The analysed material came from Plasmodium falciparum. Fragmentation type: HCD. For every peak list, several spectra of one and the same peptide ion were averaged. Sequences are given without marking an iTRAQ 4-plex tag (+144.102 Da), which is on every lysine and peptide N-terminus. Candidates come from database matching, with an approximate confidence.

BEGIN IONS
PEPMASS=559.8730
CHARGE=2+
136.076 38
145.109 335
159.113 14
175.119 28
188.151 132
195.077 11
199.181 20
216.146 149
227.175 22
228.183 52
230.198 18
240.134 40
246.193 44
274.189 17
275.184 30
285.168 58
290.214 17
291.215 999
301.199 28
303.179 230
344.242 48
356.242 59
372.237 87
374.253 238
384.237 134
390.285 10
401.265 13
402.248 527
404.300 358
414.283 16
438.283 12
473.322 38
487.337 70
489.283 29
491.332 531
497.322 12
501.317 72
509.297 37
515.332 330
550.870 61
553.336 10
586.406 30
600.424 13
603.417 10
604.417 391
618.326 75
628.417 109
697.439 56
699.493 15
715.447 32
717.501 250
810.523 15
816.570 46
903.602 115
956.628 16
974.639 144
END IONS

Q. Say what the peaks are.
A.
291.215 y1 +K
404.300 y2 +L
491.332 y3 +S
604.417 y4 +L
717.501 y5 +L
816.570 y6 +V
903.602 y7 +S
216.146 b1 +A
303.179 b2 +S
402.248 b3 +V
515.332 b4 +L
628.417 b5 +L
715.447 b6 +S
274.189 y1-NH3
473.322 y3-H2O
586.406 y4-H2O
699.493 y5-H2O
285.168 b2-H2O
384.237 b3-H2O
497.322 b4-H2O
697.439 b6-H2O
810.523 b7-H2O
188.151 a1
275.184 a2
374.253 a3
487.337 a4
600.424 a5
550.870 prec-H2O++
199.181 LL-CO internal
227.175 LL internal
145.109 whole tag

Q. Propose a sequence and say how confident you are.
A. ASVLLSLK, probability 99%

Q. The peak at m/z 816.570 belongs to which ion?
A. At m/z 816.570: y6, corresponding to the last 6 residues (VLLSLK), charge 1+.

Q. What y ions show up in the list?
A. y1, y2, y3, y4, y5, y6 and y7.

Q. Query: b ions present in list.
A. b1, b2, b3, b4, b5 and b6.